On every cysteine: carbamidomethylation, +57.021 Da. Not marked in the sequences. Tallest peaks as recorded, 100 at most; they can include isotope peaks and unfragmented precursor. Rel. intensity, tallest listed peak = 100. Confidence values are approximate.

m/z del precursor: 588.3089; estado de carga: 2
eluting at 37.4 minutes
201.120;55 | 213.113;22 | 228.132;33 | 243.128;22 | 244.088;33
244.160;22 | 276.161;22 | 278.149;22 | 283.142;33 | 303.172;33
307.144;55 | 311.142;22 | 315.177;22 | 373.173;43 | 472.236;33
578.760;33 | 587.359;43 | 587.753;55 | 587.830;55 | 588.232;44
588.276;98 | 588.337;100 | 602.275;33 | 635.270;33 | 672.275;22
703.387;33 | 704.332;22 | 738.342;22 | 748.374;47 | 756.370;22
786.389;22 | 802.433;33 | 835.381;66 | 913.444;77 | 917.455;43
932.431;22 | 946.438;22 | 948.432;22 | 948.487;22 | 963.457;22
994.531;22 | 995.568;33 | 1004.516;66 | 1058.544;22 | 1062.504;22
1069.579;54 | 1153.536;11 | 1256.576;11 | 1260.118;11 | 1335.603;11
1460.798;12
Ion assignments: y2 (307.144); y6 (748.374); b2 (228.132); y5 (635.270); y8 (948.487); y9 (1062.504)
Matches: {"INSIIVDNCK": "very likely, 85%", "none of these": "long shot, 15%"}
Molecular formula: C49H86N14O17S
Matched intensity: 12%
Order not fixed by the main ion series: S3-I4, V6-N8, C9-K10

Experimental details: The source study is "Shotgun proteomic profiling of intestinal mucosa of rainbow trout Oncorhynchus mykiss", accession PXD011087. The sample material stems from Oncorhynchus mykiss. Digestion of the proteins employed trypsin. Spectra were acquired on TripleTOF 5600.